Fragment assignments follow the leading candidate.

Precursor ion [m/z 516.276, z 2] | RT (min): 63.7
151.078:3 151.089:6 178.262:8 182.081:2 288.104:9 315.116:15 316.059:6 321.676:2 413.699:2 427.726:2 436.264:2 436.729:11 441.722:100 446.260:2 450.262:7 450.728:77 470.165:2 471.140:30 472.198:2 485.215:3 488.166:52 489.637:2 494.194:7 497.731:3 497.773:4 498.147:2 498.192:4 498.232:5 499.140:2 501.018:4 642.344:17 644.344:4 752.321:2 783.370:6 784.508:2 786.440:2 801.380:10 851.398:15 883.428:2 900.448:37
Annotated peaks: 446.260 y4, 783.370 b7-H2O, 801.380 b7, 883.428 b8-NH3, 900.448 b8
Ranked matches:
#1 M(ox)PVLEQSVL (highly likely, 90%)
Modified residues: oxidation on M1; Monoisotopic mass: 1030.5369 Da; Bond coverage: 3 of 8; Precursor neutral mass: 1030.537 Da; Order not fixed by the main ion series: M1-E5, Q6-S7

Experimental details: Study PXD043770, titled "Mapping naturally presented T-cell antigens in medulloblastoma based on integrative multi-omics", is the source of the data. The sample is from Homo sapiens. Protease: none. The instrument in this experiment was Orbitrap Fusion Lumos; ions were fragmented by CID.